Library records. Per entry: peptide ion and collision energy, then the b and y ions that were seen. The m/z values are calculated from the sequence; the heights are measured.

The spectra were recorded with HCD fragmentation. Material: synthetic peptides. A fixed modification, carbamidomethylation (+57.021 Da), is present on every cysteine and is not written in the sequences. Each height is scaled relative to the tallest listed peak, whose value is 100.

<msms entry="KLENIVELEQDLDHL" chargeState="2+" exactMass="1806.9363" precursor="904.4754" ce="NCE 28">
<masses>1210.595 269.161 838.928 1111.527 598.356 697.424 982.484 869.400 384.188 371.229 826.467 939.551 497.272 740.357 612.299 242.186 1068.594 1323.679 1437.722 1311.679 1539.790 485.272 1196.652 1424.763 1566.765 840.428</masses>
<heights>100 96 88 72 68 55 52 46 39 36 36 33 31 30 26 23 21 17 15 12 12 11 7 7 6 4</heights>
<annotation>"y10" "y2" "b14^2" "y9" "b5" "b6" "y8" "y7" "y3" "b3" "b7" "b8" "y4" "y6" "y5" "b2" "b9" "y11" "y12" "b11" "b13" "b4" "b10" "b12" "y13" "y14^2"</annotation>
</msms>

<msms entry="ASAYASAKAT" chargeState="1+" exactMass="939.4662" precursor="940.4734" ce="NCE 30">
<masses>821.415 319.198 393.177 551.246 622.283 477.267 390.235 464.214 750.378 230.114 548.304</masses>
<heights>100 64 39 35 32 30 28 23 21 16 16</heights>
<annotation>"b9" "y3" "b4" "b6" "b7" "y5" "y4" "b5" "b8" "b3" "y6"</annotation>
</msms>

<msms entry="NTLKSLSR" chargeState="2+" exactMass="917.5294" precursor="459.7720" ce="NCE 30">
<masses>590.362 462.267 703.446 216.098 402.751 352.227 295.685 375.235 175.119 329.182 262.151 804.494</masses>
<heights>100 99 70 47 33 17 13 11 10 8 3 3</heights>
<annotation>"y5" "y4" "y6" "b2" "y7^2" "y6^2" "y5^2" "y3" "y1" "b3" "y2" "y7"</annotation>
</msms>